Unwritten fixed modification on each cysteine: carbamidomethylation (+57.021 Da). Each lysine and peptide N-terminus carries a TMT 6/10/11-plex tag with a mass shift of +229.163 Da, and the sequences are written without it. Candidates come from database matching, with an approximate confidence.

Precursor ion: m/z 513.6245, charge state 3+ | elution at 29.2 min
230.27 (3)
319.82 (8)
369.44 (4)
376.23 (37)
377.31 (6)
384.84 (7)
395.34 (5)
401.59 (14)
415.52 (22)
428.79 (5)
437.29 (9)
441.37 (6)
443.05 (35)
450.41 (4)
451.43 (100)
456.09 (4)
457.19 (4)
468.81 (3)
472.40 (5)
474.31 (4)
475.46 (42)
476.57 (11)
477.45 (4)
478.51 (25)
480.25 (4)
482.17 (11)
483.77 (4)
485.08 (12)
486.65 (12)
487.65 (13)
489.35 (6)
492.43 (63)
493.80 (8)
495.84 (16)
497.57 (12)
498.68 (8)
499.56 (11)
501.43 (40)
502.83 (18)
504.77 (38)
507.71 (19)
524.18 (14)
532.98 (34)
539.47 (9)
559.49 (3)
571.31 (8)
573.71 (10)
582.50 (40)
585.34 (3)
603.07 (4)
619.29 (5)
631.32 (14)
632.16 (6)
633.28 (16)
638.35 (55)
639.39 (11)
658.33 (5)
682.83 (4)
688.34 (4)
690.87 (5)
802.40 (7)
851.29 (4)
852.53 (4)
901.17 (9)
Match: N[Deamidated]SAQGNVYVK [0.90]; alternatively NSAQ[Deamidated]GNVYVK [0.05]
Too few site-determining ions to place the modification firmly.
Mods: deamidation on N1
Formula: C62[13C]8H113N15[15N]2O21
Theoretical neutral mass: 1537.8506 Da
Mass error: +0.7 ppm
Bonds covered: 6 of 9
Protein: RNA-binding protein 39 (RBM39, Q14498)
Taxon: Homo sapiens
Observed mass: 1537.852 Da
Stretches of unproven order: N1-Q4
Fragment annotation under the best match: y1 at 376.23, y1 iso1 at 377.31, b6++ at 401.59, b7++ at 451.43, y2 at 475.46, y2 iso1 at 476.57, precursor-H2O+++ at 507.71, b8++ at 532.98, b9++ at 582.50, b4 at 631.32, b4 iso1 at 632.16, y3 at 638.35, y3 iso1 at 639.39, b5 at 688.34, b6 at 802.40

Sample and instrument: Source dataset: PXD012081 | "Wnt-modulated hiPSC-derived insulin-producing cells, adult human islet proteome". Derived from Homo sapiens. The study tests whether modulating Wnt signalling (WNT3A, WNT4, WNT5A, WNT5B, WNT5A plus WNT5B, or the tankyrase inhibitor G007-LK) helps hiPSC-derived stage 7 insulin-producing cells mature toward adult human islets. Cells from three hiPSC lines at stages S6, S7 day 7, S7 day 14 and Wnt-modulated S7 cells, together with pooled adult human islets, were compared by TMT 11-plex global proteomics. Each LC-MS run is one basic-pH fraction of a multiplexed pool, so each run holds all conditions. Recorded for this sample: run type: fraction series; material: hiPSC-derived pancreatic endocrine cells and adult pancreatic islets (mixed in TMT pool); extract: basic pH reversed-phase peptide fraction. Peptides were produced with trypsin as the protease. MS instrument: Orbitrap Fusion | fragmentation: CID. Low-resolution MS/MS; allow 0.5 m/z on fragment masses.